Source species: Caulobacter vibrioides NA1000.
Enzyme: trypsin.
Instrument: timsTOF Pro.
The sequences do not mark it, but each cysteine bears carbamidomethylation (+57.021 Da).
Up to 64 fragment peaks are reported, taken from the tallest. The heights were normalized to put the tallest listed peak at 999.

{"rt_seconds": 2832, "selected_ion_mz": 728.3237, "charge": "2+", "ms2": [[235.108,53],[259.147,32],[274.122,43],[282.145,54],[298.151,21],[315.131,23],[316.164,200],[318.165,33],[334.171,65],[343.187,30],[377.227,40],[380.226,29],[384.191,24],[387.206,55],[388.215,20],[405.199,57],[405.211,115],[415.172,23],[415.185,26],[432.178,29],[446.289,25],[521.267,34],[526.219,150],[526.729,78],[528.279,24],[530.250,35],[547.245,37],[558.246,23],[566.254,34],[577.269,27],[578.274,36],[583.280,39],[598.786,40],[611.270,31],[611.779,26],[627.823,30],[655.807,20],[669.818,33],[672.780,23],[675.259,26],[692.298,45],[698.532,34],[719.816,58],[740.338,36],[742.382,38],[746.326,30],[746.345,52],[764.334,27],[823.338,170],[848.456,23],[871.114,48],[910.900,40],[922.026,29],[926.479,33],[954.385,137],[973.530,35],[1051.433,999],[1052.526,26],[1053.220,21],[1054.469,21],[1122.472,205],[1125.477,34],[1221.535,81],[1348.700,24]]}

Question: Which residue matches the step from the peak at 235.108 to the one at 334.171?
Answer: Peak-to-peak difference 99.063; matches valine (V), residue mass 99.068.

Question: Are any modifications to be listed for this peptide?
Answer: No reportable modification.

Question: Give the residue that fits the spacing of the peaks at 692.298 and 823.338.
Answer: It works out to 131.040, which fits methionine (M) (residue mass 131.040).

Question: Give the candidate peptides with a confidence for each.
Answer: FSVAPMMDWTDR
Reliability: near certain, 99%

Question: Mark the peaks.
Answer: 235.108 = b2, 316.164 = b3-H2O, 334.171 = b3, 387.206 = b4-H2O, 405.211 = b4, 526.219 = y8++, 577.269 = y4, 611.270 = y10++, 692.298 = y5, 719.816 = precursor-NH3++, 746.345 = b7-H2O, 764.334 = b7, 823.338 = y6, 954.385 = y7, 1051.433 = y8, 1122.472 = y9, 1221.535 = y10